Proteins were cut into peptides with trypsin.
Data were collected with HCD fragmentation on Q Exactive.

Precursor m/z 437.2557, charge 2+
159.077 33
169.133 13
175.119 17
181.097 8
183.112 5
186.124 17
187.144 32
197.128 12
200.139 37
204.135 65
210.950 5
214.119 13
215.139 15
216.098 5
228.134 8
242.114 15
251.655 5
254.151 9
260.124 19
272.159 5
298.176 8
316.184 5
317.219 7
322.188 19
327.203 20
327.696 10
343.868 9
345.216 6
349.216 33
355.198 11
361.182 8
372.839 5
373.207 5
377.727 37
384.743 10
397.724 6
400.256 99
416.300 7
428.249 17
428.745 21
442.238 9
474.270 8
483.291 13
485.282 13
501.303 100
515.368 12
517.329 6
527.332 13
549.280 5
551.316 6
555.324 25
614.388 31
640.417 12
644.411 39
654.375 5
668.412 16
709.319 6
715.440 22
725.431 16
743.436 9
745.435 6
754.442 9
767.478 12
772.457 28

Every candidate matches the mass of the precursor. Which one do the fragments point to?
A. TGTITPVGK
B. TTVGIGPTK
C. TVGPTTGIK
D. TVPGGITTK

A

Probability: 99%
Peak annotations:
b2: 159.077
int PV-CO: 169.133
y2-H2O: 186.124
int TI-CO: 187.144
int PV: 197.128
y2: 204.135
int TI: 215.139
b3-H2O: 242.114
int PVG: 254.151
b3: 260.124
int GTI: 272.159
int TPV: 298.176
int TIT: 316.184
a4: 345.216
y7-H2O 2+: 349.216
b4-H2O: 355.198
b4: 373.207
y8-H2O 2+: 377.727
y4: 400.256
prec-H2O 2+: 428.249
prec-NH3 2+: 428.745
y5-H2O: 483.291
y5: 501.303
y6: 614.388
y7: 715.440
y8-H2O: 754.442
y8: 772.457